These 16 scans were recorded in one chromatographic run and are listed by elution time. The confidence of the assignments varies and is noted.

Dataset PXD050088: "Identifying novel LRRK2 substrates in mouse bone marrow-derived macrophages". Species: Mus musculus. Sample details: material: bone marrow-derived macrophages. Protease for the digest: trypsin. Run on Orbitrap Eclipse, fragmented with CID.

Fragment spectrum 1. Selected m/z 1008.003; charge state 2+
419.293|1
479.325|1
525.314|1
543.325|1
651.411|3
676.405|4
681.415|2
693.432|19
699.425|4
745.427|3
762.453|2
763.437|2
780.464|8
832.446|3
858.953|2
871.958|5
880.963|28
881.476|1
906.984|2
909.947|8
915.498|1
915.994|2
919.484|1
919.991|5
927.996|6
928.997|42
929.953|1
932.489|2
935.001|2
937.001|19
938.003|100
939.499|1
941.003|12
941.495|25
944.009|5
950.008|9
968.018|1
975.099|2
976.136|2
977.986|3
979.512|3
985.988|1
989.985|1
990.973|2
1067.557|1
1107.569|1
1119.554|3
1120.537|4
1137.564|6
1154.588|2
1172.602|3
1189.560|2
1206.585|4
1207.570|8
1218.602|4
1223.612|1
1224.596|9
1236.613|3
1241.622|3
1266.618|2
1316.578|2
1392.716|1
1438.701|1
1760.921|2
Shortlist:
1) [TMTpro]-RTNSSEQERT[Phospho]GLPR (moderate)
2) [TMTpro]-RTNSS[Phospho]EQERTGLPR (very weak)
Too few site-determining ions to place the modification firmly.
Annotated peaks (best match):
  871.958 b13-H3PO4++
  1218.602 b8-H2O
  676.405 b3
  1241.622 y11-H3PO4
  745.427 b4-H2O
  1236.613 b8
  979.512 b6
  1154.588 y10-H3PO4
  681.415 y6-H3PO4
  763.437 b4
  1107.569 b7
  1067.557 y9-H3PO4
  1392.716 b9
  525.314 y5-H3PO4

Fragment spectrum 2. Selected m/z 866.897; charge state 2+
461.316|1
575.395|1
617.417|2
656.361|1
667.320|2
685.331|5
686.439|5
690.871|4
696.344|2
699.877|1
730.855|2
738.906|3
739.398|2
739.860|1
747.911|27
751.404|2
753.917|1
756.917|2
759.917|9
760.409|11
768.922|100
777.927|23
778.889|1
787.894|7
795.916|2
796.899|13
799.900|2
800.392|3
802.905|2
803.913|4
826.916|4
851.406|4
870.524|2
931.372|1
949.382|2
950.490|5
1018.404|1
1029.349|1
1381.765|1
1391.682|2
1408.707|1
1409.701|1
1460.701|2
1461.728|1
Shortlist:
1) [TMTpro]-RRS[Phospho]PSPYYS[Phospho]R (weak)
2) [TMTpro]-RRS[Phospho]PS[Phospho]PYYSR (very weak)
Too few site-determining ions to place the modification firmly.
Annotated peaks (best match):
  686.439 b3-H3PO4
  950.490 b5-H2O
  851.406 y7-H3PO4
  949.382 y7
  730.855 b9-H3PO4++
  667.320 y5-H3PO4
  1460.701 b9-H3PO4
  870.524 b5-H3PO4
  617.417 b2
  1391.682 b8
  696.344 b8++
  931.372 y7-H2O
  1018.404 y8-H3PO4
  461.316 b1

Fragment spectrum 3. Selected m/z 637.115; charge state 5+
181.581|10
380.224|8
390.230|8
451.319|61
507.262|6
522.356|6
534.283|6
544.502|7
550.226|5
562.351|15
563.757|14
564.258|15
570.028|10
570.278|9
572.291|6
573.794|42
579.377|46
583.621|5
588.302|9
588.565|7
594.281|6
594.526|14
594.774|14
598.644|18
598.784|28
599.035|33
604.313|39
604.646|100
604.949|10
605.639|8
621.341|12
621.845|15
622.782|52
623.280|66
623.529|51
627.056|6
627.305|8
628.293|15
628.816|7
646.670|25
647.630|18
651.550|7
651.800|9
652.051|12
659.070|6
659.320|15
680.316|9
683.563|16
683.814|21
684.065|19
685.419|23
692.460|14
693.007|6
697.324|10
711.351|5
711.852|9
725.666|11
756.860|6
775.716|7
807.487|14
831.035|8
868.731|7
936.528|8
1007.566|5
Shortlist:
1) [TMTpro]-RT[Phospho]QSSGQDGRPQEEPHAEDLQK[TMTpro] (moderate)
2) [TMTpro]-RTQS[Phospho]SGQDGRPQEEPHAEDLQK[TMTpro] (very weak)
Too few site-determining ions to place the modification firmly.
Annotated peaks (best match):
  623.280 b8++ 13C
  451.319 y1
  622.782 b8++
  579.377 y2
  573.794 b8-H3PO4++
  646.670 y14+++
  647.630 b14+++
  621.845 y8++ 13C
  562.351 y2-NH3
  807.487 y4
  692.460 y3
  621.341 y8++
  725.666 b16+++
  380.224 b4-H3PO4++
  936.528 y5
  775.716 y18+++
  1007.566 y6
  550.226 internal PHAED

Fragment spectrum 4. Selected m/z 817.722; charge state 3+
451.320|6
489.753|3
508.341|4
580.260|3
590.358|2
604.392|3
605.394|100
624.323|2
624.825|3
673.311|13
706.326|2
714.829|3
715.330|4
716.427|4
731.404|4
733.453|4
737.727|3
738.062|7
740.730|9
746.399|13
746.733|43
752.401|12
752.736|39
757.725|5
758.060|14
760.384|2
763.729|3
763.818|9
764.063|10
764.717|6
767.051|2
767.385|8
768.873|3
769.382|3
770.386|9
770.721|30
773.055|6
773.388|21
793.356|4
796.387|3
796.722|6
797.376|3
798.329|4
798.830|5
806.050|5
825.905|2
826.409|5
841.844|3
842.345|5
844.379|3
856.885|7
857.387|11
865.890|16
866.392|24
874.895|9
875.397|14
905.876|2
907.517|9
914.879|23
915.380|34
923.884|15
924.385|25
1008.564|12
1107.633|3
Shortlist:
1) [TMTpro]-ERAM[Oxidation]S[Phospho]TT[Phospho]SVTSSQPGK[TMTpro] (weak)
2) [TMTpro]-ERAM[Oxidation]ST[Phospho]T[Phospho]SVTSSQPGK[TMTpro] (very weak)
3) [TMTpro]-ERAM[Oxidation]S[Phospho]TTS[Phospho]VTSSQPGK[TMTpro] (very weak)
4) [TMTpro]-ERAM[Oxidation]ST[Phospho]TS[Phospho]VTSSQPGK[TMTpro] (very weak)
Too few site-determining ions to place the modification firmly.
Annotated peaks (best match):
  605.394 y3
  915.380 b13-H2O++ 13C
  924.385 b13++ 13C
  914.879 b13-H2O++
  923.884 b13++
  875.397 b13-H3PO4++ 13C
  673.311 b9-H3PO4++
  1008.564 y7
  874.895 b13-H3PO4++
  907.517 y6
  763.818 b10-H2O++
  796.722 parent-CH4SO+++ 13C
  451.320 y1
  716.427 y4-NH3
  508.341 y2
  733.453 y4
  489.753 b6-H3PO4++
  580.260 b7-H3PO4++
  1107.633 y8
  796.387 parent-CH4SO+++
  590.358 b2

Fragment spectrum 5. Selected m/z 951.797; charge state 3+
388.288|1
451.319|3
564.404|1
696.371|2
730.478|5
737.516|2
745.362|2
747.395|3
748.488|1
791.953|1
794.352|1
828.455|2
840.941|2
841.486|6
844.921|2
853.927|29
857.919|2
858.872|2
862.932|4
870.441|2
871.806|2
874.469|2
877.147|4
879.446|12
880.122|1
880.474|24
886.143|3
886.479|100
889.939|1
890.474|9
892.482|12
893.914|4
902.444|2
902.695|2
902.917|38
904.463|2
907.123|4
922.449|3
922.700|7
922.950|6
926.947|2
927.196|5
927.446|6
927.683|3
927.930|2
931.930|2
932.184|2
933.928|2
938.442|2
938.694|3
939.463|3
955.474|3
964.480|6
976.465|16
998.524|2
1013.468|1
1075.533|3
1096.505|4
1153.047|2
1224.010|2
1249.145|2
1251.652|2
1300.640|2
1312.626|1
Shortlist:
1) [TMTpro]-ANQEGGDVPGTRRDST[Phospho]PS[Phospho]LK[TMTpro] (moderate)
2) [TMTpro]-ANQEGGDVPGTRRDS[Phospho]TPS[Phospho]LK[TMTpro] (very weak)
Too few site-determining ions to place the modification firmly.
Annotated peaks (best match):
  976.465 b7
  879.446 b14++
  890.474 y13-H3PO4++
  964.480 b16-H3PO4++
  730.478 y4-H3PO4
  1096.505 y6
  1075.533 b8
  939.463 y13++
  451.319 y1
  747.395 b4
  998.524 y6-H3PO4
  870.441 b14-H2O++
  1153.047 b19-H3PO4++
  840.941 y12-H3PO4++
  828.455 y4
  564.404 y2
  1013.468 b16++

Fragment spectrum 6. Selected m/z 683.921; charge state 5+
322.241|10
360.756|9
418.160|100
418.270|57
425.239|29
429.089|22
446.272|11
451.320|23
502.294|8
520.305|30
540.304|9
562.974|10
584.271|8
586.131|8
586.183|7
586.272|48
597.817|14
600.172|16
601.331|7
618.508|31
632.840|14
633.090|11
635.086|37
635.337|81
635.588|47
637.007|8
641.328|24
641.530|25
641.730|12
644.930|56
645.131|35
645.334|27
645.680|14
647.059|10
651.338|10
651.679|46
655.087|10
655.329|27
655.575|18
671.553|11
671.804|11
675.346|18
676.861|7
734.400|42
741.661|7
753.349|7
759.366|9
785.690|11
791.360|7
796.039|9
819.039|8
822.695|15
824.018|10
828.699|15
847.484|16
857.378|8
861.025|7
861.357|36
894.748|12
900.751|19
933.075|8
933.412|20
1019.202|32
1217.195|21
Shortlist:
1) [TMTpro]-NTVDLVNT[Phospho]HHLHS[Phospho]SSDDEDDRLK[TMTpro] (very weak)
2) [TMTpro]-NTVDLVNTHHLHS[Phospho]SS[Phospho]DDEDDRLK[TMTpro] (very weak)
3) [TMTpro]-NTVDLVNT[Phospho]HHLHSSS[Phospho]DDEDDRLK[TMTpro] (very weak)
4) [TMTpro]-NTVDLVNTHHLHSS[Phospho]S[Phospho]DDEDDRLK[TMTpro] (very weak)
Too few site-determining ions to place the modification firmly.
Annotated peaks (best match):
  418.270 y4++
  734.400 b4
  520.305 b2
  655.329 y8++
  451.320 y1
  933.412 y20+++ 13C
  847.484 b5
  597.817 y7++
  824.018 y17+++
  540.304 y6++
  360.756 y3++
  933.075 y20+++
  502.294 b2-H2O
  861.025 b19+++

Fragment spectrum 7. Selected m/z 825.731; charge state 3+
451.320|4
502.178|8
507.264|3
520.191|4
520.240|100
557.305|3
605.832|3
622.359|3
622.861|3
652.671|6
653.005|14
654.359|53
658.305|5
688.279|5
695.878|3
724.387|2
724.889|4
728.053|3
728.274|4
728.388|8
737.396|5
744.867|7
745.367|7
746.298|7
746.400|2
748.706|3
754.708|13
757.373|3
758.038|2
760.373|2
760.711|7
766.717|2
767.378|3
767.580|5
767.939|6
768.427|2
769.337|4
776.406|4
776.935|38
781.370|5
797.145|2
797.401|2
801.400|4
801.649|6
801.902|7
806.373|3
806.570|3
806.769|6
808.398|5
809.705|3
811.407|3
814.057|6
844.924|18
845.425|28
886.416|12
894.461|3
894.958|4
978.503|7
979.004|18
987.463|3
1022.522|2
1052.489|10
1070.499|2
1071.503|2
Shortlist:
1) [Acetyl]-SSDTSPAVVTT[Phospho]PPPPSM[Oxidation]PHK[TMTpro] (strong)
Explained intensity: 36%
Annotated peaks:
  654.359 y9++
  845.425 y12++ 13C
  844.924 y12++
  886.416 b9
  502.178 b5-H2O
  745.367 y10++ 13C
  744.867 y10++
  978.503 y15++
  688.279 b7
  520.191 b5
  451.320 y1
  769.337 b8-H2O
  894.958 y13++ 13C
  557.305 y7++
  987.463 b10
  695.878 y10-H3PO4++
  622.861 y9-CH4SO++ 13C
  622.359 y9-CH4SO++
  605.832 y8++
  894.461 y13++
  1071.503 b11-H3PO4 13C
  746.400 y11-H3PO4++
  1070.499 b11-H3PO4

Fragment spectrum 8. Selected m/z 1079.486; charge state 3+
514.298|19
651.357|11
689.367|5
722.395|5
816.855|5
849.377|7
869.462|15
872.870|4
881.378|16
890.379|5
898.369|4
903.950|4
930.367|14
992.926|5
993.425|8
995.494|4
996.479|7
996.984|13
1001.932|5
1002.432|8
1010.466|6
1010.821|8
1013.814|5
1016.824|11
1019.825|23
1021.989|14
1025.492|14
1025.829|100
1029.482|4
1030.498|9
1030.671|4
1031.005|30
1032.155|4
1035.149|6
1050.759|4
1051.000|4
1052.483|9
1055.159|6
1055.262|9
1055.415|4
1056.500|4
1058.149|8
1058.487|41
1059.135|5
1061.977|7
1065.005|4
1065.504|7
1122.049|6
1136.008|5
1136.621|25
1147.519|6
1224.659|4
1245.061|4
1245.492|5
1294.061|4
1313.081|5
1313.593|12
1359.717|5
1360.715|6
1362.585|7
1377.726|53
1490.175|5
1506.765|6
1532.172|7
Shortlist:
1) [TMTpro]-S[Phospho]C[Carbamidomethyl]SM[Oxidation]ELHGEGNQEPGSPAVFAHPLER (weak)
2) [TMTpro]-SC[Carbamidomethyl]S[Phospho]M[Oxidation]ELHGEGNQEPGSPAVFAHPLER (weak)
Too few site-determining ions to place the modification firmly.
Annotated peaks (best match):
  1377.726 y13
  1136.621 y10
  514.298 y4
  881.378 b13-H3PO4++
  869.462 y7
  930.367 b13++
  996.984 y19++ 13C
  1313.593 b22-H3PO4++ 13C
  651.357 y5
  1058.149 parent-CH4SO+++
  1002.432 b16-H3PO4++ 13C
  1065.504 y20++ 13C
  996.479 y19++
  1010.466 b6-H3PO4
  1506.765 y14
  1360.715 y13-H2O 13C
  1147.519 b7-H3PO4
  1245.492 b7
  1313.081 b22-H3PO4++
  816.855 b12-H3PO4++
  1359.717 y13-H2O
  689.367 y13++
  722.395 y6
  1001.932 b16-H3PO4++
  1056.500 y20-NH3++
  1065.005 y20++

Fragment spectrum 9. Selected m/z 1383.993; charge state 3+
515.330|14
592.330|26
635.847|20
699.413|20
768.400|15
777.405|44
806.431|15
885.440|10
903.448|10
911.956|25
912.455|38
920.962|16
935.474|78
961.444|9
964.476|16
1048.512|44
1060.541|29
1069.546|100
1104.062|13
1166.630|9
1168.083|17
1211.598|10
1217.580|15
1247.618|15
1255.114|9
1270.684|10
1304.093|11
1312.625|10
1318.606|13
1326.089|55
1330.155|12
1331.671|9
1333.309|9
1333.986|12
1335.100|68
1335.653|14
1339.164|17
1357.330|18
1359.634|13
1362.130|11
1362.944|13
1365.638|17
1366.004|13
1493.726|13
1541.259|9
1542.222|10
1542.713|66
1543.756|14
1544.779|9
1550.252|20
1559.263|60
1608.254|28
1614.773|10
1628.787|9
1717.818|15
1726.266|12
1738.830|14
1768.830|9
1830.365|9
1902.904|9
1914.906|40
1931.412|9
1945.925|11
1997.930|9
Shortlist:
1) [TMTpro]-ANSTQEPSQQPASSGAS[Phospho]PLSASEGPESPGSSRPSVAGLR (strong)
Explained intensity: 56%
Annotated peaks:
  1069.546 y22++
  935.474 b6
  1559.263 y33-H3PO4++
  777.405 y16++
  1914.906 b17-H3PO4
  912.455 y19-NH3++
  1060.541 y22-H2O++
  1608.254 y33++
  592.330 y12++
  911.956 y19-H2O++
  635.847 y13++
  699.413 y7
  1339.164 y29-H3PO4++
  1168.083 y25-H3PO4++
  920.962 y19++
  964.476 y20++
  806.431 b5
  1247.618 b9
  768.400 y16-H2O++
  1717.818 b14
  515.330 y5
  1543.756 b12
  1104.062 y23-H3PO4++
  1726.266 b32++
  1304.093 y27++
  1211.598 y26-H3PO4++
  885.440 y18++
  1270.684 y13
  1166.630 y12-NH3
  1255.114 y27-H3PO4++

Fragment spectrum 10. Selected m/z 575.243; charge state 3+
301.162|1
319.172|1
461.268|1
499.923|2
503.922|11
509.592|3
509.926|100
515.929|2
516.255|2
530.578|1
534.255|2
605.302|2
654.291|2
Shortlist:
1) [TMTpro]-SS[Phospho]FFGDRGS[Phospho]GSR (weak)
2) [TMTpro]-S[Phospho]SFFGDRGS[Phospho]GSR (very weak)
Too few site-determining ions to place the modification firmly.
Annotated peaks (best match):
  534.255 y10-H3PO4++
  654.291 b9-H3PO4++
  319.172 y3
  301.162 y3-H2O
  461.268 b2-H3PO4

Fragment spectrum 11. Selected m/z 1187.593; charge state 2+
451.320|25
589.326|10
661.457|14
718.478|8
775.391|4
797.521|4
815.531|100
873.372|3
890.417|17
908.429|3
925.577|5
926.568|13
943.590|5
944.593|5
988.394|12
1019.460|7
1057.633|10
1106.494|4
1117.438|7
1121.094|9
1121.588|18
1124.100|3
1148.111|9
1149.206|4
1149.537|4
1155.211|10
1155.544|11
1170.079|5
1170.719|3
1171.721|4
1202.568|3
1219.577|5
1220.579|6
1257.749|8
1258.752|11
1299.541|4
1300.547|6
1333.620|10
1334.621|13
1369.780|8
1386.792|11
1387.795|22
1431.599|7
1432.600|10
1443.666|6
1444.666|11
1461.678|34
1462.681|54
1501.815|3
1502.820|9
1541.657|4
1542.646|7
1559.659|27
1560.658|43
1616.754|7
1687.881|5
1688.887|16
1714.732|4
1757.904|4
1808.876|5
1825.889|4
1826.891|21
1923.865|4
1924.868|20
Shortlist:
1) [TMTpro]-S[Phospho]QSGEDESLNQPGPIK[TMTpro] (weak)
2) [TMTpro]-SQS[Phospho]GEDESLNQPGPIK[TMTpro] (weak)
Too few site-determining ions to place the modification firmly.
Annotated peaks (best match):
  815.531 y5
  1462.681 b11-H3PO4 13C
  1560.658 b11 13C
  1461.678 b11-H3PO4
  1559.659 b11
  451.320 y1
  890.417 b6-H3PO4
  661.457 y3
  926.568 y6-NH3
  1334.621 b10-H3PO4 13C
  988.394 b6
  1386.792 y10
  1258.752 y9 13C
  1057.633 y7
  1333.620 b10-H3PO4
  1432.600 b10 13C
  589.326 b3-H3PO4
  1257.749 y9
  718.478 y4
  1431.599 b10
  1019.460 b7-H3PO4
  1117.438 b7
  1220.579 b9-H3PO4 13C
  1300.547 b9-H2O 13C
  1219.577 b9-H3PO4
  944.593 y6 13C
  943.590 y6
  1687.881 y13
  1299.541 b9-H2O
  1171.721 y8 13C
  1825.889 b15-H3PO4
  775.391 b5-H3PO4
  1923.865 b15
  1106.494 b8-H3PO4
  1541.657 b11-H2O
  1501.815 y11
  1170.719 y8
  873.372 b5

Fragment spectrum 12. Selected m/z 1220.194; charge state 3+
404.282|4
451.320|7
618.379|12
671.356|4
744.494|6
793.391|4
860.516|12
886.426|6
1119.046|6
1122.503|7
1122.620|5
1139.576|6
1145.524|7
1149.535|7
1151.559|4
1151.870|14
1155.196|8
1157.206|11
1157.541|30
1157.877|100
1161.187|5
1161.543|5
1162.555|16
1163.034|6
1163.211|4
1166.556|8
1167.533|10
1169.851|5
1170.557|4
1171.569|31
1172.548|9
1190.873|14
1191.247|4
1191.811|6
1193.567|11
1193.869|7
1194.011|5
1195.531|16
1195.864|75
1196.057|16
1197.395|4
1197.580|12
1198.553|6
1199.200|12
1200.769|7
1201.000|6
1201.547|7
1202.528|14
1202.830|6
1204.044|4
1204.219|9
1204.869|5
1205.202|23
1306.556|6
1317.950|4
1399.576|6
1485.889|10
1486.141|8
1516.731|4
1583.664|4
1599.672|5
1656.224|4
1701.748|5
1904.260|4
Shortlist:
1) [TMTpro]-VVDYS[Phospho]QFQES[Phospho]DDADEDYGRDSGPPAK[TMTpro] (very weak)
2) [TMTpro]-VVDY[Phospho]S[Phospho]QFQESDDADEDYGRDSGPPAK[TMTpro] (very weak)
3) [TMTpro]-VVDYS[Phospho]QFQESDDADEDY[Phospho]GRDSGPPAK[TMTpro] (very weak)
4) [TMTpro]-VVDY[Phospho]SQFQESDDADEDY[Phospho]GRDSGPPAK[TMTpro] (very weak)
Too few site-determining ions to place the modification firmly.
Annotated peaks (best match):
  618.379 b3
  860.516 y6
  451.320 y1
  404.282 b1

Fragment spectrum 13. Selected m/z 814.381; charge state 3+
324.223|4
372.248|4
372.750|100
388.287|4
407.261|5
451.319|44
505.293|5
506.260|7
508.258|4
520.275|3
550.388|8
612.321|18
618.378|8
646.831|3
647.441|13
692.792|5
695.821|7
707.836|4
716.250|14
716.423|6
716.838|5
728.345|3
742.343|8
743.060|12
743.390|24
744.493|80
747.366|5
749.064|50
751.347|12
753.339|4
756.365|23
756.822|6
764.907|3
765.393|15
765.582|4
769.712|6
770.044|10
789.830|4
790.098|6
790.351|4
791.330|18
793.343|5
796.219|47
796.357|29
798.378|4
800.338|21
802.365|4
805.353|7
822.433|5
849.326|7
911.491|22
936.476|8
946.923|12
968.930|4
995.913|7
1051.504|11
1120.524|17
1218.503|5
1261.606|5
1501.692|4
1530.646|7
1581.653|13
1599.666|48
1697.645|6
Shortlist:
1) [TMTpro]-AELGM[Oxidation]NDS[Phospho]PSQS[Phospho]PPVK[TMTpro] (strong)
Explained intensity: 50%
Annotated peaks:
  372.750 y4++
  744.493 y4
  1599.666 b12-H3PO4
  451.319 y1
  911.491 y5
  612.321 y8++
  1120.524 b8-H3PO4
  647.441 y3
  1051.504 b7
  618.378 b3
  936.476 b6
  550.388 y2
  1530.646 b11
  695.821 y9++
  1697.645 b12
  505.293 b2
  822.433 b5
  407.261 y5-H3PO4++
  1218.503 b8
  324.223 y3++
  753.339 y10++
  968.930 y14++
  520.275 y6++
  646.831 y9-H3PO4++

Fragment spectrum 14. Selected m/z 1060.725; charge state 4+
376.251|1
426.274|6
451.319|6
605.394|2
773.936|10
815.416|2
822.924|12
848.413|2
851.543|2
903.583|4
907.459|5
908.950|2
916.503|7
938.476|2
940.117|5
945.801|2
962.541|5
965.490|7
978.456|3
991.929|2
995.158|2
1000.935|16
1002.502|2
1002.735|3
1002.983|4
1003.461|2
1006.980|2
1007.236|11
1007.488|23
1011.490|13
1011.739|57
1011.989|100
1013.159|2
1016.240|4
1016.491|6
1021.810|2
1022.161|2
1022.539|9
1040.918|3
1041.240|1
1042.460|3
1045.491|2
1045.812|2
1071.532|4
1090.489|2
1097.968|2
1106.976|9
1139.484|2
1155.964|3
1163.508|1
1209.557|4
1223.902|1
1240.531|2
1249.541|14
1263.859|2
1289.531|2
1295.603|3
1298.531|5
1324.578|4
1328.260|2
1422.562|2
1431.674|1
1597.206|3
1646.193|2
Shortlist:
1) [TMTpro]-ASSTGTES[Phospho]SDDFEERDPDLGDGIENGVGS[Phospho]PFRK[TMTpro] (weak)
2) [TMTpro]-ASSTGTESS[Phospho]DDFEERDPDLGDGIENGVGS[Phospho]PFRK[TMTpro] (very weak)
3) [TMTpro]-AS[Phospho]STGTESSDDFEERDPDLGDGIENGVGS[Phospho]PFRK[TMTpro] (very weak)
4) [TMTpro]-ASS[Phospho]TGTESSDDFEERDPDLGDGIENGVGS[Phospho]PFRK[TMTpro] (very weak)
Too few site-determining ions to place the modification firmly.
Annotated peaks (best match):
  1007.488 b8-H3PO4
  1000.935 b16-H3PO4++
  1249.541 b21-H3PO4++
  822.924 y12++
  773.936 y12-H3PO4++
  1022.539 y17-H3PO4++
  1106.976 b18-H3PO4++
  916.503 y15-H3PO4++
  965.490 y15++
  426.274 y4++
  451.319 y1
  940.117 y22+++
  1298.531 b21++
  1324.578 b11-H3PO4
  1209.557 b10-H3PO4
  1071.532 y17++
  1155.964 b18++
  978.456 y23+++
  1040.918 b16-H2O++
  1422.562 b11
  851.543 y4
  1646.193 b29-H3PO4++
  938.476 b7
  1289.531 b10-H2O
  1045.812 y25+++
  908.950 y14++
  1263.859 b32+++
  1163.508 b19-H3PO4++
  376.251 b1

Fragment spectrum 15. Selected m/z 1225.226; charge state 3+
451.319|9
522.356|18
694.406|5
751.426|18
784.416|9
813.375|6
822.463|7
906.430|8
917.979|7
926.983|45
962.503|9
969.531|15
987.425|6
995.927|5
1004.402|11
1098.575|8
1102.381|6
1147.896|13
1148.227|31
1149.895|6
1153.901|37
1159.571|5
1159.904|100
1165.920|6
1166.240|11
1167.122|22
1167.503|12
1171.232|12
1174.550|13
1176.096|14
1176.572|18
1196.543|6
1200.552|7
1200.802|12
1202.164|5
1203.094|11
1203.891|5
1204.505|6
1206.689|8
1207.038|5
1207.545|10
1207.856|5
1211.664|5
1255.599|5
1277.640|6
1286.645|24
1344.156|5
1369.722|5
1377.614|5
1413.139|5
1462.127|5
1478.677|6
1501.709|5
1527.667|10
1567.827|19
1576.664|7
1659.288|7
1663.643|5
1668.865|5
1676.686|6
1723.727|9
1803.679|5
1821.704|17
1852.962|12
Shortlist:
1) [TMTpro]-S[Phospho]NS[Phospho]FSDEREFSAPSTPTGTLEFAGGDAK[TMTpro] (weak)
2) [TMTpro]-S[Phospho]NSFS[Phospho]DEREFSAPSTPTGTLEFAGGDAK[TMTpro] (very weak)
3) [TMTpro]-SNS[Phospho]FS[Phospho]DEREFSAPSTPTGTLEFAGGDAK[TMTpro] (very weak)
Too few site-determining ions to place the modification firmly.
Annotated peaks (best match):
  926.983 y16++
  1286.645 y22++
  1567.827 y13
  522.356 y2
  751.426 y5
  1821.704 b12
  969.531 y7
  1852.962 y16
  1004.402 b6-H3PO4
  1527.667 b26-H3PO4++
  784.416 y13++
  451.319 y1
  1723.727 b12-H3PO4
  962.503 y17++
  1098.575 y8
  917.979 y16-H2O++
  1576.664 b26++
  822.463 y6
  1102.381 b6
  1277.640 y22-H2O++
  1344.156 y23++
  1663.643 b10
  1803.679 b12-H2O
  1668.865 y14
  1413.139 b23-H3PO4++
  1462.127 b23++
  694.406 y4
  1377.614 b22-H3PO4++
  1369.722 y11
  1211.664 y9

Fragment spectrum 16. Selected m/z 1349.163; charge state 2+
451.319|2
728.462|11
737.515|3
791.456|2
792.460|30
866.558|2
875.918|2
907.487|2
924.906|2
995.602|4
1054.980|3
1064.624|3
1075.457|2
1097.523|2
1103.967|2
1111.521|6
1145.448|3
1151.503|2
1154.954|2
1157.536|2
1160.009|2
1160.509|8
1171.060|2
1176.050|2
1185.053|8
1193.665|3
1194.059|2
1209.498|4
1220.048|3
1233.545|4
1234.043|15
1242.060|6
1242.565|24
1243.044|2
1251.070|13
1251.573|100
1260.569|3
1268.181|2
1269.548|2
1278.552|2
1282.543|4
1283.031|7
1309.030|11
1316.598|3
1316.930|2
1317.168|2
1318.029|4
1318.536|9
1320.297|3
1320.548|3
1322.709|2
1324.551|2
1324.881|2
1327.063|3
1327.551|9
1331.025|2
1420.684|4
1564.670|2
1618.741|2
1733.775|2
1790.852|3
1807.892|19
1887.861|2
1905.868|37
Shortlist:
1) [TMTpro]-TLS[Phospho]EENVYEDILDPPM[Oxidation]K[TMTpro] (weak)
2) [TMTpro]-T[Phospho]LSEENVYEDILDPPM[Oxidation]K[TMTpro] (very weak)
Too few site-determining ions to place the modification firmly.
Annotated peaks (best match):
  1905.868 b13
  792.460 y4
  1807.892 b13-H3PO4
  728.462 y4-CH4SO
  1790.852 b12
  1887.861 b13-H2O
  1317.168 parent-CH4SO++
  907.487 y5
  451.319 y1
  1157.536 b7
  1564.670 b10